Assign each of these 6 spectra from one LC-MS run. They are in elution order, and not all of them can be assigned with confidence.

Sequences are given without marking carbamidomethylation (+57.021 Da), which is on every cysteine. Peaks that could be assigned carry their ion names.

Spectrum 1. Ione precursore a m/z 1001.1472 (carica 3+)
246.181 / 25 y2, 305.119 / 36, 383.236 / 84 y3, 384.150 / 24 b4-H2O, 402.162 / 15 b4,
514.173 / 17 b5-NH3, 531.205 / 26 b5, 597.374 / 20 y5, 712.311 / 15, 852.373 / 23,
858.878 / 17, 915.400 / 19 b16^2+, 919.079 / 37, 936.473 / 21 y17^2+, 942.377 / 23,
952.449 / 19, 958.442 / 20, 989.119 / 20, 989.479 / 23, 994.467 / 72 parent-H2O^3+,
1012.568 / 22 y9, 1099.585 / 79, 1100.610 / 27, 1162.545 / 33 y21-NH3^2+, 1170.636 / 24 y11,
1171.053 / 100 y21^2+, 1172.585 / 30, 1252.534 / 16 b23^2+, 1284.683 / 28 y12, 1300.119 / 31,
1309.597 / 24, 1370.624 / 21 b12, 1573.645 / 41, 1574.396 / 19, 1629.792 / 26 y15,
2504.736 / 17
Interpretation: GNTEEKPQEDNKSEENASSNTITIHVK with an M+2 precursor 90%
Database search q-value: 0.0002
Taxon: Psylliodes chrysocephalus

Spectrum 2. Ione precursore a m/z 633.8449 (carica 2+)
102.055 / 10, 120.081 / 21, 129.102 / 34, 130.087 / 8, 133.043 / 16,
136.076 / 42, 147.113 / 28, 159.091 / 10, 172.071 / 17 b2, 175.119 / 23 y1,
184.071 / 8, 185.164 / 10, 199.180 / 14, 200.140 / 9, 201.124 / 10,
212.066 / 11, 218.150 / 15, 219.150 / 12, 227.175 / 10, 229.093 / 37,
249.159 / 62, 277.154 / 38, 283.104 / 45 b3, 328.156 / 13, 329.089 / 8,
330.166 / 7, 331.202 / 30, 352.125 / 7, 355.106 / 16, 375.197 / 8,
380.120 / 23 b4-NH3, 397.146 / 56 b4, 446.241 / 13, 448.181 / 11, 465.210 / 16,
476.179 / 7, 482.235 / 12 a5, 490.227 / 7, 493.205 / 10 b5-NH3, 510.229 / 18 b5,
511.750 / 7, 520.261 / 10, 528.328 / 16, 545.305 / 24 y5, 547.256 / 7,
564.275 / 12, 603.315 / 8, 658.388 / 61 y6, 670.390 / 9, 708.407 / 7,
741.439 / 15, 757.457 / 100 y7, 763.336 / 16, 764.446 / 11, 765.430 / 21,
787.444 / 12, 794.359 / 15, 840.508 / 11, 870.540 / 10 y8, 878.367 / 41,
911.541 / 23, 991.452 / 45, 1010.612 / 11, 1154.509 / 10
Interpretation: NGQ[Ammonia-loss]NIVLVDGVR 60%; alternatively NGQN[Ammonia-loss]IVLVDGVR 10%
The fragments leave the site open.

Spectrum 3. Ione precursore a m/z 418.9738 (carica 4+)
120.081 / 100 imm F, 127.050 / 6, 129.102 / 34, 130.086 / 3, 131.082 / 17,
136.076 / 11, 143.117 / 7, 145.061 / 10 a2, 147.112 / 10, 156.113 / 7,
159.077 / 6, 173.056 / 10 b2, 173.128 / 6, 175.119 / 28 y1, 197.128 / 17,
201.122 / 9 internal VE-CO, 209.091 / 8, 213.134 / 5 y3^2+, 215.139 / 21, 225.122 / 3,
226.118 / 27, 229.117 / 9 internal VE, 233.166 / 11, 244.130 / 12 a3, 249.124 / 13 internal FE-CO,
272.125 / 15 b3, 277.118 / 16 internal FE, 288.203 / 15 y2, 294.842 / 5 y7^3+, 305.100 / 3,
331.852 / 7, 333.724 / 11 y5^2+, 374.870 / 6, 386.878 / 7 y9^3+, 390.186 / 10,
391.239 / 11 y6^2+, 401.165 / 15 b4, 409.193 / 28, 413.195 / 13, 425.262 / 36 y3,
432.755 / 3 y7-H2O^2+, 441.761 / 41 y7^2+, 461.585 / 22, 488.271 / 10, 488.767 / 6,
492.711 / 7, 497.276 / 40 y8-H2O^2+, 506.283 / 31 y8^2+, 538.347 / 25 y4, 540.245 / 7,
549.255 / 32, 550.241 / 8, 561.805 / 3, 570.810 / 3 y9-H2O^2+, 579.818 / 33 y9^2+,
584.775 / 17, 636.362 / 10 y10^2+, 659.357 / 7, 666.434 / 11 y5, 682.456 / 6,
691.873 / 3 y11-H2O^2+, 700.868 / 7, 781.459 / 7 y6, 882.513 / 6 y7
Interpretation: DGVELFETDKIHIR with an M+1 precursor 99%
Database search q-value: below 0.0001
Taxon: Psylliodes chrysocephalus

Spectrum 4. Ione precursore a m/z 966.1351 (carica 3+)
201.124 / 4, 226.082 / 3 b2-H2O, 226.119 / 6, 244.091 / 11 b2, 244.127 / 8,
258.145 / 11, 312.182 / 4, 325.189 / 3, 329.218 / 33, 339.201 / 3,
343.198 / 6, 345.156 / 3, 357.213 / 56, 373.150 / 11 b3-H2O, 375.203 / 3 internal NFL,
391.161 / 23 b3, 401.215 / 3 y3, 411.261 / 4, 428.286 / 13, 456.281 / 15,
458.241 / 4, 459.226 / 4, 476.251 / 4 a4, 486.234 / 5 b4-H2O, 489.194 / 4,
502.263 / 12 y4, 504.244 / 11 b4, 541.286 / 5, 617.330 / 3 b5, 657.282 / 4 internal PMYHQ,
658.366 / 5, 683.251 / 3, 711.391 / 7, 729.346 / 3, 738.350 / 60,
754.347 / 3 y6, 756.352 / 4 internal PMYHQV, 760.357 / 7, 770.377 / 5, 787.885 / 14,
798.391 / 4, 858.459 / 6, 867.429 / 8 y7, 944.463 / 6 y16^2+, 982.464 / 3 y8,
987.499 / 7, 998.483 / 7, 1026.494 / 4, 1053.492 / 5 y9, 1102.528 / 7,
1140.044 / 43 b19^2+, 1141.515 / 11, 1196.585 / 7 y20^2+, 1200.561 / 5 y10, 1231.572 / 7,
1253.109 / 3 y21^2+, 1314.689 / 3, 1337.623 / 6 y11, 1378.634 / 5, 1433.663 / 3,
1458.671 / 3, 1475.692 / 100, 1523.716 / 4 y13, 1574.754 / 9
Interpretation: ENFLLPMYHQVSVHFADLHDTPER with an M+1 precursor 99%
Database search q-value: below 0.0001
Taxon: Psylliodes chrysocephalus

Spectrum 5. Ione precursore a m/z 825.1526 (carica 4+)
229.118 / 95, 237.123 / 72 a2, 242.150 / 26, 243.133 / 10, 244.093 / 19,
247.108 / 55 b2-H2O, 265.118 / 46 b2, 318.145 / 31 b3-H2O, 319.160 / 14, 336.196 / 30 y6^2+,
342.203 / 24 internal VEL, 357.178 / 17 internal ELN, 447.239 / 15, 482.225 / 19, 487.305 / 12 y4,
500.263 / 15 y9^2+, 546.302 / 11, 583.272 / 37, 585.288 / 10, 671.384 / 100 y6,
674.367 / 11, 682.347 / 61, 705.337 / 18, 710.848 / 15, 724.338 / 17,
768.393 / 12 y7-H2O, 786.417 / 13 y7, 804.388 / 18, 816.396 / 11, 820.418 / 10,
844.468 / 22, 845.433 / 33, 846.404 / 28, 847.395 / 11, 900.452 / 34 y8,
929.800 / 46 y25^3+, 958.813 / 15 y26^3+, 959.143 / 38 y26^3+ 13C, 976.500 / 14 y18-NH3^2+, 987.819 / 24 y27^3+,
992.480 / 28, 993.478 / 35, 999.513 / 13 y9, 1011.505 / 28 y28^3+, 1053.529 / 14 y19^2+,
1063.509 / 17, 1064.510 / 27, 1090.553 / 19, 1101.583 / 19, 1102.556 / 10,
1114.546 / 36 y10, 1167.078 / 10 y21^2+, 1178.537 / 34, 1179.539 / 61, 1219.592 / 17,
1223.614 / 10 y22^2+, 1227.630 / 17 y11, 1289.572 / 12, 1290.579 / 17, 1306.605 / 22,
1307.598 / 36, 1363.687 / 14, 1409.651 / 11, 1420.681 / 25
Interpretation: YTASSPDELNLHEGDVVELLDVNDPSPSKR with an M+1 precursor 85%
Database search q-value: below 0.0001
Taxon: Psylliodes chrysocephalus

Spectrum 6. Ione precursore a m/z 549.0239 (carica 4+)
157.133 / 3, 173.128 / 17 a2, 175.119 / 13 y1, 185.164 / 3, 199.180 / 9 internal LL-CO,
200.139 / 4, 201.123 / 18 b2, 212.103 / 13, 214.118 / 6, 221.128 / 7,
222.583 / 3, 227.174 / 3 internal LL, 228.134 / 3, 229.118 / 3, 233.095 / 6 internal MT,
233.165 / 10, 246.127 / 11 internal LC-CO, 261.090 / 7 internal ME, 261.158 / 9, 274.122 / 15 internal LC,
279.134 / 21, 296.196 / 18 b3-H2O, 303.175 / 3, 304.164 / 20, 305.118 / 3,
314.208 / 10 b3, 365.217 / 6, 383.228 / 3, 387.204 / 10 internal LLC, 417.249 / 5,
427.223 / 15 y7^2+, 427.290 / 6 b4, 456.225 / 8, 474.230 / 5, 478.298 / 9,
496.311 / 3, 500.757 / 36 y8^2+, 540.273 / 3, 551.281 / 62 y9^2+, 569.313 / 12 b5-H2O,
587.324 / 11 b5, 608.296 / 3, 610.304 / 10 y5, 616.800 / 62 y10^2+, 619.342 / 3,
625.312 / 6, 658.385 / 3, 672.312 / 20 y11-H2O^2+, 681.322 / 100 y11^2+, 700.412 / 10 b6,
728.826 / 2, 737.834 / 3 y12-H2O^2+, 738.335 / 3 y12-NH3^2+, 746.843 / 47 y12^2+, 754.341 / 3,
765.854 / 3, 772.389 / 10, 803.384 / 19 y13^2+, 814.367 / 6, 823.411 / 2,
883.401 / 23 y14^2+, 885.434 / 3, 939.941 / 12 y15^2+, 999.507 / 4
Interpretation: ISLLCLMEMTFSRPSHNR with an M+1 precursor 99%
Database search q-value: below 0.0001
Taxon: Psylliodes chrysocephalus

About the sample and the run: The origin of the sample is Psylliodes chrysocephalus. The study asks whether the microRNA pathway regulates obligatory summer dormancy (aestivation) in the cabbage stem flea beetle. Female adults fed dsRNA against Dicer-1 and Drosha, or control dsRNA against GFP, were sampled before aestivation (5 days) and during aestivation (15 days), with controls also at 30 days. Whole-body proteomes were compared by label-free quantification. Conditions of this sample: material: whole body, adult females (pool of 4). Protease used: trypsin. Mass spectrometer Q Exactive, fragmentation HCD.